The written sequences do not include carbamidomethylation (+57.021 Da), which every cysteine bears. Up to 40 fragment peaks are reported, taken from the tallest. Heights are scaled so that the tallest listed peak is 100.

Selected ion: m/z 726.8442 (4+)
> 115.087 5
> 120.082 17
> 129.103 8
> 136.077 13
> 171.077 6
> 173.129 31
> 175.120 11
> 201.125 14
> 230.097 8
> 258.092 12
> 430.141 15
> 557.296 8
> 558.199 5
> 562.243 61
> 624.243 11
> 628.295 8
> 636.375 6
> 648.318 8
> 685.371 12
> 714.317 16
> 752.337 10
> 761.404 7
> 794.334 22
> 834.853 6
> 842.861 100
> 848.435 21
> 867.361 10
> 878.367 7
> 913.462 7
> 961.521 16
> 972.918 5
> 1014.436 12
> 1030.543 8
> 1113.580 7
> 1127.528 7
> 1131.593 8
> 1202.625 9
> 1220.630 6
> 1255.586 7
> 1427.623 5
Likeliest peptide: TVSFHLYISTAPCGDGALFDKSCSDR (prob. 0.99)
Mass error: +8.9 ppm
Cleavages seen: 14 of 25
Organism: Homo sapiens
Neutral mass: 2903.348 Da
Assignments: 120.082 imm F | 136.077 imm Y | 173.129 a2 | 175.120 y1 | 201.125 b2 | 230.097 internal PC-CO | 258.092 internal PC | 430.141 internal PCGD | 558.199 internal PCGDGA | 562.243 y15(3+) | 624.243 y5 | 628.295 y11(2+) | 685.371 b6 | 714.317 y13(2+) | 752.337 y6 | 794.334 y14(2+) | 842.861 y15(2+) | 848.435 b7 | 867.361 y7 | 961.521 b8 | 1014.436 y8 | 1030.543 b9-H2O | 1127.528 y9 | 1131.593 b10-H2O | 1202.625 b11-H2O | 1220.630 b11 | 1255.586 y11 | 1427.623 y13

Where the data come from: The sample was prepared from Homo sapiens. Recorded for this sample: extract: whole proteome; method: triplex SILAC (light/medium/heavy), basic reversed-phase fractionation, Q Exactive; silac mix: light DMSO, medium lenalidomide 1 uM, heavy lenalidomide 10 uM; fraction: 20. The protein sample was treated with trypsin for digestion. Fragmentation mode: HCD.